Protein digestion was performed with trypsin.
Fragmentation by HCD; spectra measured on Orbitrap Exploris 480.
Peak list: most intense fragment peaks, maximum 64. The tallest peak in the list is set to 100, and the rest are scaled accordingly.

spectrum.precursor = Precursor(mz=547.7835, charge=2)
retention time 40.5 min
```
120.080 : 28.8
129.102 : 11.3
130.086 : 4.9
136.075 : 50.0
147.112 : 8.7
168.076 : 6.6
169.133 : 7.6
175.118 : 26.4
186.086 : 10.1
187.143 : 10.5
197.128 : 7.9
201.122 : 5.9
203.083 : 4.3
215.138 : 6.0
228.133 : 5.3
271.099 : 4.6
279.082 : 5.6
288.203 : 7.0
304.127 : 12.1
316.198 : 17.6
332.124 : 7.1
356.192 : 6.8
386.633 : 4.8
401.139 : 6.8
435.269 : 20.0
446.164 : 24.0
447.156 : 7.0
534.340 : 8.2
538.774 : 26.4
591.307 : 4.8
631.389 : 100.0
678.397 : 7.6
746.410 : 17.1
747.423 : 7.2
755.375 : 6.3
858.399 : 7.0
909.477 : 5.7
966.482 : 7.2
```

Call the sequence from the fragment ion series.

A precursor at m/z 547.7835 with charge 2+ means a neutral mass of 1093.552 Da.

The y series is read from the C-terminus and starts from water plus a proton (19.018):
y1 175.118: +156.100 = R
y2 288.203: +113.085 = L/I
y3 435.269: +147.066 = F
y4 534.340: +99.071 = V
y5 631.389: +97.049 = P
y6 746.410: +115.021 = D
y7 909.477: +163.067 = Y
MH+ minus the last y ion: 185.08 = tentatively A + N, or G + Q, order unknown

From these steps alone: <gap 185.08>YDPVFLR. Mass does not tell L from I, so L stands for either.

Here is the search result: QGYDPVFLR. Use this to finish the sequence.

QG accounts for the 185.08 gap (calc. 185.080).
Whole peptide: calculated 1093.556 Da, measured 1093.552.

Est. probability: 99%
Peak identities: y1 at 175.118 | y2 at 288.203 | y3 at 435.269 | y4 at 534.340 | y5 at 631.389 | y5 2+ at 316.198 | y6 at 746.410 | y7 at 909.477 | b2 at 186.086 | b2-H2O at 168.076 | b3-NH3 at 332.124 | b4-H2O at 446.164 | precursor-H2O 2+ at 538.774 | internal PV-CO at 169.133 | internal PV at 197.128 | F immonium at 120.080 | Y immonium at 136.075